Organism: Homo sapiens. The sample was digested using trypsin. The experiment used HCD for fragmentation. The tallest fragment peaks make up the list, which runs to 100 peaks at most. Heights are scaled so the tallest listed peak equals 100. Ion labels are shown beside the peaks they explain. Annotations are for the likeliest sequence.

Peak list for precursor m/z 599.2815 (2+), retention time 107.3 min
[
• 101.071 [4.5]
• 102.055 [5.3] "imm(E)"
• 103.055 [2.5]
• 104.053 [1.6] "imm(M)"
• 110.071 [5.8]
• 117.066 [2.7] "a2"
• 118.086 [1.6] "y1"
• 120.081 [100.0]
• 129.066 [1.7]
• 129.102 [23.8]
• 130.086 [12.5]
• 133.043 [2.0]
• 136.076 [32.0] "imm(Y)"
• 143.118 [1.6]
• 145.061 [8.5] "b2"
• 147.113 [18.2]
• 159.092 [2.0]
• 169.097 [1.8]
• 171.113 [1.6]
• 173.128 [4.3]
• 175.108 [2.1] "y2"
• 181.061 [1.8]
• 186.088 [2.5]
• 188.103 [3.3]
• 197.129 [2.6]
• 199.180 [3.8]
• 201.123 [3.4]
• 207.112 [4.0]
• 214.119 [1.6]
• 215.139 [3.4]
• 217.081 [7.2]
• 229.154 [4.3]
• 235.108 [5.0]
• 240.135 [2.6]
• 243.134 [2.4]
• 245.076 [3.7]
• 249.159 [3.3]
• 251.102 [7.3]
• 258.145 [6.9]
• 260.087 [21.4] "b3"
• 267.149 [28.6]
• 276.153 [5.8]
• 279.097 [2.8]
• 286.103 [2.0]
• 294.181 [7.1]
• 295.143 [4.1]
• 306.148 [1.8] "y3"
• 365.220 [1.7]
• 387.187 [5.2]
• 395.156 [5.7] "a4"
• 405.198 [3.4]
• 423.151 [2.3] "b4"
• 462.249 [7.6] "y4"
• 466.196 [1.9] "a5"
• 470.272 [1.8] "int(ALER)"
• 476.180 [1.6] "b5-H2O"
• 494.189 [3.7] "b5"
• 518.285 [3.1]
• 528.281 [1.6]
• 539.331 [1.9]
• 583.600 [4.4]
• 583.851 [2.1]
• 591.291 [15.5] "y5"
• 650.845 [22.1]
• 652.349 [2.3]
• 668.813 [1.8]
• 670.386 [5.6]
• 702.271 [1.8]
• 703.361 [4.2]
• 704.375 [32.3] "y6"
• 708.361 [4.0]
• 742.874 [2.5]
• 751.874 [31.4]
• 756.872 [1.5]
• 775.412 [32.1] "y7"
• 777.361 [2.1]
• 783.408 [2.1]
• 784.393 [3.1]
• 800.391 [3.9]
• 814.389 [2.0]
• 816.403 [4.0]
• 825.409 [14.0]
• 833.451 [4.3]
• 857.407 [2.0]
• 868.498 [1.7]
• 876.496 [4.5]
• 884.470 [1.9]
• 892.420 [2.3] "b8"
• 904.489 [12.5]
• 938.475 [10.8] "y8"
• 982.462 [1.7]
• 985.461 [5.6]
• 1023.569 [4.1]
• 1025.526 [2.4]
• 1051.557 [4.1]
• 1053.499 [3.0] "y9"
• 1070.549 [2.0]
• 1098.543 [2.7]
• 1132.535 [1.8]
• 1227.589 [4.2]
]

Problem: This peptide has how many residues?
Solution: Residues: 11.

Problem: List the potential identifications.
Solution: SGDYALERMGV
Estimated probability: 99%

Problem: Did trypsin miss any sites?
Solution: It contains 1, located after R8.